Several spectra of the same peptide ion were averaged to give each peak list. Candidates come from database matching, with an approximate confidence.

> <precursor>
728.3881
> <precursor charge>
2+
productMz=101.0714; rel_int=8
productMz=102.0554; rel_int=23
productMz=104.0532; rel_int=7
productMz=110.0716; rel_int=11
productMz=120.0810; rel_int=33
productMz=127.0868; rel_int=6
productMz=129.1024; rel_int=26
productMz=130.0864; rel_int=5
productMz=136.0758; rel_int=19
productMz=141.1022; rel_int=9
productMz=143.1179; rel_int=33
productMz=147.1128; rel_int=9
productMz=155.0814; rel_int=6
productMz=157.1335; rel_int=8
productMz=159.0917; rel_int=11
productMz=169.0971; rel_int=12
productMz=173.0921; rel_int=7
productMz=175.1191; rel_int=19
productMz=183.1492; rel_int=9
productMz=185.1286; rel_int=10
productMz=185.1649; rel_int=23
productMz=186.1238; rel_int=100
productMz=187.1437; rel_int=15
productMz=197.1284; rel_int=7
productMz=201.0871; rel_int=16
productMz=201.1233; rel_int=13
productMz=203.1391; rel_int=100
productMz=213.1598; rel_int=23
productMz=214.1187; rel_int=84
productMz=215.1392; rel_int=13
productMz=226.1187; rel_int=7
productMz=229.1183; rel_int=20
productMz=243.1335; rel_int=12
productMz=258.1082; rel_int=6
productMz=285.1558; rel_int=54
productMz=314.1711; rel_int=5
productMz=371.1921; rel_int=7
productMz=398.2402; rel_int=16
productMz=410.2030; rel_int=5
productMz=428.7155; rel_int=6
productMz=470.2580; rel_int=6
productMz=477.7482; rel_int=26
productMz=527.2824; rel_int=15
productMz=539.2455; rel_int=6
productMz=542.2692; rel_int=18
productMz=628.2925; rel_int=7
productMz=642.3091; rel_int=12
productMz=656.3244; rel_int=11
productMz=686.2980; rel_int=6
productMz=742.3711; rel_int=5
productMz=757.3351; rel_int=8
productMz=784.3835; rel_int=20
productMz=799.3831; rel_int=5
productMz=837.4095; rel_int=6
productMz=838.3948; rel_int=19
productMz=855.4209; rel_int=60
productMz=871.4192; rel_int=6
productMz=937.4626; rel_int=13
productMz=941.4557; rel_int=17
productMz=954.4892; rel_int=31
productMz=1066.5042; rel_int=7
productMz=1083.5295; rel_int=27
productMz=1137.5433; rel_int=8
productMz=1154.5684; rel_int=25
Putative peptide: NVALEEQAVEAVLA (very strong)
Bonds covered: 11 of 13
Protein: Trigger factor (tig, P0A850)
Residues: 400-413
Organism: Escherichia coli
Order not fixed by the main ion series: N1-V2, L13-A14
Peak annotations: imm Q = 101.0714, imm E = 102.0554, internal-EA-CO = 173.0921, y2-H2O = 185.1286, internal-VL-CO = 185.1649, a2 = 186.1238, internal-EA = 201.0871, internal-VE-CO = 201.1233, y2 = 203.1391, internal-VL = 213.1598, b2 = 214.1187, internal-LE-CO = 215.1392, internal-VE = 229.1183, internal-LE = 243.1335, internal-EQ = 258.1082, b3 = 285.1558, internal-ALE = 314.1711, internal-AVEA = 371.1921, b4 = 398.2402, b5 = 527.2824, b6 = 656.3244, b7 = 784.3835, b8-H2O = 837.4095, b8-NH3 = 838.3948, b8 = 855.4209, b9-NH3 = 937.4626, b9 = 954.4892, b10-NH3 = 1066.5042, b10 = 1083.5295, b11-NH3 = 1137.5433, b11 = 1154.5684

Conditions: This sample is of Escherichia coli origin. Which fragmentation method? HCD.